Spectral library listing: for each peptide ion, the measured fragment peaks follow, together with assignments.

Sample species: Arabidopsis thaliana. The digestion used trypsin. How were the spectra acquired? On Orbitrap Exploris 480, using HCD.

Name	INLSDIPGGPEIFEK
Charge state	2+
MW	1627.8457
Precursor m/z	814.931
120.0805 (244) [immonium F]
129.1016 (254) [y1-H2O]
130.0856 (122) [y1-NH3]
136.0755 (188)
147.1123 (194) [y1]
175.1184 (133)
183.1126 (94) [LS-H2O internal]
183.1497 (84) [IP-CO internal]
197.1278 (56)
200.1387 (124) [a2]
201.1226 (82) [LS internal]
204.1330 (108)
211.1428 (89) [IP internal]
215.1386 (105)
228.1340 (480) [b2]
316.1494 (102) [LSD internal]
326.1710 (59) [DIP internal]
341.2171 (102) [b3]
355.0682 (133)
423.2218 (87) [y3]
430.1918 (100) [NLSD internal]
438.1971 (100) [PGGPE internal]
523.2869 (89)
525.2631 (62) [b5-H2O]
543.2723 (165) [b5]
551.2777 (129) [PGGPEI internal]
555.2923 (66)
616.3270 (133)
674.3525 (71)
698.3470 (82)
902.4895 (57)
908.4509 (58)
915.4946 (70)
973.4982 (1000) [y9]
1044.5408 (58)
1086.5881 (88) [y10]
1100.5989 (59)
1201.6190 (65) [y11]
1288.6407 (102) [y12]
1289.6700 (73)
Certainty: 99%

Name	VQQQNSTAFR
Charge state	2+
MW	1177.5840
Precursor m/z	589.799
120.0803 (70) [immonium F]
127.0860 (49)
129.0655 (79)
129.1022 (446)
130.0863 (55)
136.0754 (47)
146.0917 (47)
147.1125 (104)
175.1186 (346) [y1]
194.0806 (57)
200.1396 (52) [a2]
211.1076 (213) [b2-NH3]
212.1029 (64)
228.1341 (441) [b2]
239.1133 (68)
240.0992 (134)
257.1245 (122) [QQ internal]
322.1866 (84) [y2]
356.1927 (71) [b3]
368.1549 (49)
388.2920 (79)
393.2253 (157) [y3]
467.2310 (147)
475.2254 (49)
494.2702 (82) [y4]
522.7477 (62)
531.2598 (207) [y9-H2O++]
557.2852 (97)
564.2617 (48)
567.8098 (56)
571.2892 (49)
581.3043 (220) [y5]
695.3457 (351) [y6]
806.3793 (128) [y7-NH3]
823.4053 (482) [y7]
933.4536 (68) [y8-H2O]
934.4379 (243) [y8-NH3]
951.4633 (1000) [y8]
1045.4641 (62)
1062.4974 (176) [y9-NH3]
Certainty: 99%